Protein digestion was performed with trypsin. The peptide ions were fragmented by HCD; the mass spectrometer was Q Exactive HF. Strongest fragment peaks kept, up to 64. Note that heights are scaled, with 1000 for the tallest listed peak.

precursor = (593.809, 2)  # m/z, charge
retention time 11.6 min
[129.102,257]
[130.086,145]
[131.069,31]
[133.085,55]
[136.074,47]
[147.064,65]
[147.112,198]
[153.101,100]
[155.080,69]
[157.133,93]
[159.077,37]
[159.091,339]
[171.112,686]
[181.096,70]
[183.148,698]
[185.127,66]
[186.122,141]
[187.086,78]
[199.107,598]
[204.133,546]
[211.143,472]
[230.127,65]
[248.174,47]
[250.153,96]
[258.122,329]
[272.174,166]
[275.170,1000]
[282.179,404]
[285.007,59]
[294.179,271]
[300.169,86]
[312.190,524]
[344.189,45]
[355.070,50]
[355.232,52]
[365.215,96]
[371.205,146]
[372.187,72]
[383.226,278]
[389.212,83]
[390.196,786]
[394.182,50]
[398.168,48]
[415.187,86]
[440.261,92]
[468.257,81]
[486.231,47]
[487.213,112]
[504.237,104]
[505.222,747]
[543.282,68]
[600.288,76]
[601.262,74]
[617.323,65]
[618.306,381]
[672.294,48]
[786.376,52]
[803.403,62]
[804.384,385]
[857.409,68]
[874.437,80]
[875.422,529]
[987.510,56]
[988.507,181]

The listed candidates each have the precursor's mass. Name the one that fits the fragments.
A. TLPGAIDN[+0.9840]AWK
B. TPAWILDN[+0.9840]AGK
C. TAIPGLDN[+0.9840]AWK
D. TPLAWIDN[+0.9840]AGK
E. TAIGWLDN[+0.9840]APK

Which one? D, TPLAWIDN[+0.9840]AGK.

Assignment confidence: high
Annotated peaks: 129.102 (y1-H2O), 130.086 (y1-NH3), 147.112 (y1), 157.133 (internal LA-CO), 159.091 (W immonium), 171.112 (a2), 181.096 (b2-H2O), 183.148 (internal PL-CO), 185.127 (internal LA), 186.122 (y2-H2O), 199.107 (b2), 204.133 (y2), 211.143 (internal PL), 230.127 (internal AW-CO), 258.122 (internal AW), 272.174 (internal WI-CO), 275.170 (y3), 282.179 (internal PLA), 294.179 (b3-H2O), 300.169 (internal WI), 312.190 (b3), 355.232 (a4), 365.215 (b4-H2O), 371.205 (internal LAW), 372.187 (y4-H2O), 383.226 (b4), 390.196 (y4), 394.182 (y7-NH3++), 468.257 (internal PLAW), 486.231 (internal AWID), 487.213 (y5-H2O), 505.222 (y5), 543.282 (y10++), 618.306 (y6), 786.376 (y7-H2O), 804.384 (y7), 857.409 (y8-H2O), 875.422 (y8), 988.507 (y9)